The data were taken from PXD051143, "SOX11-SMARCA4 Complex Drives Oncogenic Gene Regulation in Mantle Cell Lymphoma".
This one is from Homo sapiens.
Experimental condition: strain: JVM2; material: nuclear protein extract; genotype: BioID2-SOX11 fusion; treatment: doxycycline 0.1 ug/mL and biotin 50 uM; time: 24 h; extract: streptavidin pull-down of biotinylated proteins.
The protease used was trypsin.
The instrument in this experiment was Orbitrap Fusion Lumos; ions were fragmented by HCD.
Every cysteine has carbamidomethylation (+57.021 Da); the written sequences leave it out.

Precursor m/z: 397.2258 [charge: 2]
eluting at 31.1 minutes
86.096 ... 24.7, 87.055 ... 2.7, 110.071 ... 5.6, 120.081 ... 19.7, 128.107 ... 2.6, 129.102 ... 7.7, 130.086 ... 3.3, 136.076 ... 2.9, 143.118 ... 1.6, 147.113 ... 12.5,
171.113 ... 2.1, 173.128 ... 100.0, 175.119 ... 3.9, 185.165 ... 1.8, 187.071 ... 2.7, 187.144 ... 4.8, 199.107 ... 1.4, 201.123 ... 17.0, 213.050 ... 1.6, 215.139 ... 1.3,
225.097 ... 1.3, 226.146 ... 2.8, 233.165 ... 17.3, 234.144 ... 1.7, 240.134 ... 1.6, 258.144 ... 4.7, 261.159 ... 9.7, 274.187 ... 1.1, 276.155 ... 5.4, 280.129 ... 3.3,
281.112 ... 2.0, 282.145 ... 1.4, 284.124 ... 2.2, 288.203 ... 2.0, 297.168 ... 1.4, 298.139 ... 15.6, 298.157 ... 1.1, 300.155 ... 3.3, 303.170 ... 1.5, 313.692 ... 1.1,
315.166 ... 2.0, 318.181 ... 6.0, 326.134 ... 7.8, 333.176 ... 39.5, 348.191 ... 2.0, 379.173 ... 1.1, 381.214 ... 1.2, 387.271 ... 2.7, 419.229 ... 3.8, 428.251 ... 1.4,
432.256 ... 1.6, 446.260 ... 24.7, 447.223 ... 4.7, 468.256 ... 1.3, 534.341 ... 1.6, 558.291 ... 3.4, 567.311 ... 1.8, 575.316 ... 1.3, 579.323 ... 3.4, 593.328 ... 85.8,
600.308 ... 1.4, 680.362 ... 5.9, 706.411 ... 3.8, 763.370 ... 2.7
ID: SLFIGEK
Match confidence: 99%
Modifications: none
Formula: C37H60N8O11
Explained intensity: 79%
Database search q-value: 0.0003
Neutral mass: 792.437 Da
Ion assignments: {"a2": 173.128, "y5": 593.328, "y3": 333.176, "L/I immonium": 86.096, "y4": 446.260, "F immonium": 120.081, "internal-LF-28": 233.165, "b2": 201.123, "y1": 147.113, "internal-LF": 261.159, "y1-18": 129.102, "internal-FIG": 318.181, "y2": 276.155, "internal-FIGE": 447.223, "y2-18": 258.144, "y6": 706.411, "internal-IGE": 300.155, "y1-17": 130.086, "internal-GE": 187.071, "internal-IG": 171.113, "y3-18": 315.166, "b3": 348.191, "internal-IG-28": 143.118, "internal-IGE-18": 282.145, "y4-18": 428.251, "y5^2": 297.168, "y5-18": 575.316}